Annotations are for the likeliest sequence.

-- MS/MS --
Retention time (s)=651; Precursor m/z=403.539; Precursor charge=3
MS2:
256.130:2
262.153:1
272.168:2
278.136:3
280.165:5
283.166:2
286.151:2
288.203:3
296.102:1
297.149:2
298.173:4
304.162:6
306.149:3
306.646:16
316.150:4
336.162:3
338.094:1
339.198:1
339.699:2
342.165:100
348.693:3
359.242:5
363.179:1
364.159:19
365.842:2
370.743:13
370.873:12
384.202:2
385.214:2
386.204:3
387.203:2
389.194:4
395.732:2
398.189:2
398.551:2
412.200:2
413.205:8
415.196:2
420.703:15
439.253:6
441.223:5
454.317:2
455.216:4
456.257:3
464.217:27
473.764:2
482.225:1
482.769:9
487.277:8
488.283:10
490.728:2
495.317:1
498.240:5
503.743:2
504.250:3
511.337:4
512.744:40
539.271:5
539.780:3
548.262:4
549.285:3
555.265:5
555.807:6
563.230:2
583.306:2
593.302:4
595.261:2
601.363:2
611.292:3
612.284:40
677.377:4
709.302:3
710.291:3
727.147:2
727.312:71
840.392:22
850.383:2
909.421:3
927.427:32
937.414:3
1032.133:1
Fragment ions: 256.130 -> int(APS), 278.136 -> y5++, 280.165 -> int(PSI-H2O), 286.151 -> y2-H2O+, 298.173 -> int(PSI), 304.162 -> y2+, 306.646 -> y6++, 316.150 -> int(SID), 342.165 -> y10+++, 364.159 -> y7++, 365.842 -> y11+++, 413.205 -> int(PSID), 420.703 -> y8++, 441.223 -> y3+, 455.216 -> y9-H2O++, 464.217 -> y9++, 498.240 -> y4+, 503.743 -> y10-H2O++, 512.744 -> y10++, 548.262 -> y11++, 555.265 -> y5+, 595.261 -> y6-NH3+, 612.284 -> y6+, 709.302 -> y7-H2O+, 710.291 -> y7-NH3+, 727.312 -> y7+, 840.392 -> y8+, 909.421 -> y9-H2O+, 927.427 -> y9+
Proposed peptide: IAPSIDGGGHER, probability 99%
Protein match: Cysteine desulfurase IscS (iscS, Q1D2G6)
Residues: 279-290
Taxon: Myxococcus xanthus
Observed mass: 1207.595 Da
Order not shown by the fragments: E11-R12

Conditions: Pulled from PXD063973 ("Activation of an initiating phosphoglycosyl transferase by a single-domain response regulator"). Sample source (organism): Myxococcus xanthus DK 1622. The sample: strain: DK1622 background; material: cells. Digestion enzyme: trypsin. Instrument and fragmentation method: Orbitrap Exploris 480, HCD.